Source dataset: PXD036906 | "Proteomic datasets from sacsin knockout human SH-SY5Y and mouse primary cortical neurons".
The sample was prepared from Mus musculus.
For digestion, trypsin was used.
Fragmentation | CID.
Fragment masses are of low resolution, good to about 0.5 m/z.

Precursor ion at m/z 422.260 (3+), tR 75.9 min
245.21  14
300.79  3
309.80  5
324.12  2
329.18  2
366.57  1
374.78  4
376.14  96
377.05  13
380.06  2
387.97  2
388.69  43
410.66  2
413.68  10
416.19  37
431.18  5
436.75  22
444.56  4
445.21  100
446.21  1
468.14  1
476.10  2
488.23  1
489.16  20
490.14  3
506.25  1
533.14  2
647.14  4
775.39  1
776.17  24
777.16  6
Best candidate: [TMT6plex]-VFGNEIK[TMT6plex]
Match confidence: near certain, 99%
Modifications: a TMT 6/10/11-plex tag on the N-terminus and a TMT 6/10/11-plex tag on K7
Intensity explained: 84%
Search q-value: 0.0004
Source protein: Nucleolin (Ncl, P09405)
Protein positions: 373-379
Organism: Mus musculus
Neutral mass: 1263.758 Da
Assigned peaks:
y1: 376.14
y2: 489.16
y2^2: 245.21
y3^2: 309.80
b4: 647.14
b5: 776.17
b5^2: 388.69
b6^2: 445.21
precursor-18^3: 416.19
y1 13C: 377.05
y2 13C: 490.14
b5 13C: 777.16